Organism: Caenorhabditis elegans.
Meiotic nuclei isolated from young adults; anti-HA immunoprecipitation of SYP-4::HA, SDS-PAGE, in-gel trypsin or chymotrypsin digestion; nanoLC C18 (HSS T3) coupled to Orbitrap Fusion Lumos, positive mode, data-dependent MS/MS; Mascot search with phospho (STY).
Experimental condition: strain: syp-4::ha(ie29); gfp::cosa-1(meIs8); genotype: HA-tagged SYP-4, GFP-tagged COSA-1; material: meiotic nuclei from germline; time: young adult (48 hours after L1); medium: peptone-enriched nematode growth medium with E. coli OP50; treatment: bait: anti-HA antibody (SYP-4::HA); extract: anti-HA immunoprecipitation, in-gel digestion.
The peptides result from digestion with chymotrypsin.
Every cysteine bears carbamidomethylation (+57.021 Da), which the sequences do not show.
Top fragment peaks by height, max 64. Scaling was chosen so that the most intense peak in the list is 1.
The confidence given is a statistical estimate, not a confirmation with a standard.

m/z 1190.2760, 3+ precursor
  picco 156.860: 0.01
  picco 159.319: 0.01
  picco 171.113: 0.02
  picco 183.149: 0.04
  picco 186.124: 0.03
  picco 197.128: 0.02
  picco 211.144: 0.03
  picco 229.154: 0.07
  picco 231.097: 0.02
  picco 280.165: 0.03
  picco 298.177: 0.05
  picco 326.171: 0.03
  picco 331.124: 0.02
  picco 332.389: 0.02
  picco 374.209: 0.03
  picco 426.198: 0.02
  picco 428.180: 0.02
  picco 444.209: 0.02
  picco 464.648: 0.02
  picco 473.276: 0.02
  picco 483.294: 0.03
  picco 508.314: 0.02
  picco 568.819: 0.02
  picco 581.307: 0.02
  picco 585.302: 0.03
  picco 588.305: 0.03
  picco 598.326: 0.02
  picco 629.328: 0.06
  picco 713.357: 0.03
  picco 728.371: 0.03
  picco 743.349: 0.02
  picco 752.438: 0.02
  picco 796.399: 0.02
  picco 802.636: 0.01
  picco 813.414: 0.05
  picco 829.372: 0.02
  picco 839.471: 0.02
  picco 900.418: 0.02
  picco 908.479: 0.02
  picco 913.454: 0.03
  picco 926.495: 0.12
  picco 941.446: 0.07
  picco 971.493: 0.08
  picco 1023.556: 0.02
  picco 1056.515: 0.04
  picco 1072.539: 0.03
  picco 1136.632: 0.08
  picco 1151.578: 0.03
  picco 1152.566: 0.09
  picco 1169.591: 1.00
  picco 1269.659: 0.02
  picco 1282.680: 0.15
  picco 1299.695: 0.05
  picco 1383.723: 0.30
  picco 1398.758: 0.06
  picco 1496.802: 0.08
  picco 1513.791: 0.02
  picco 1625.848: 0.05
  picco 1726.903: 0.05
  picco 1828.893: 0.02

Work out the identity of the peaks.
229.154,y(2) +PL
728.371,y(6)
971.493,y(9) +GSV
1072.539,y(10) +T
1169.591,y(11) +P
585.302,y(11)^2+
1282.680,y(12) +L
1383.723,y(13) +T
1496.802,y(14) +I
1625.848,y(15) +E
1726.903,y(16) +T
171.113,b(2) +LG
444.209,b(5) +ASD
629.328,b(7) +GK
813.414,b(9) +PS
926.495,b(10) +L
1023.556,b(11) +P
1136.632,b(12) +I
568.819,b(12)^2+
1299.695,b(13) +Y
1398.758,b(14) +V
1513.791,b(15) +D
211.144,y(2)-18
326.171,y(3)-17
1151.578,y(11)-18
1152.566,y(11)-17
426.198,b(5)-18
908.479,b(10)-18
913.454,b(19)-17^2+
186.124,int GK
231.097,int TE
280.165,int PSL-18
298.177,int PSL
331.124,int GASD
374.209,int PIY
473.276,int PIYV
508.314,int PSLPI
588.305,int PIYVD

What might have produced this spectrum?
LGASDGKPSLPIYVDNGSATEITLPTGSVRDNNPL [0.99]

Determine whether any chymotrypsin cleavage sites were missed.
2 skipped, after L1 and Y13.

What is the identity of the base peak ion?
mz=1169.591; ion=y(11); description=the last 11 residues (PTGSVRDNNPL), charge 1+

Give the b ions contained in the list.
b2, b5, b7, b9, b10, b11, b12, b13, b14 and b15.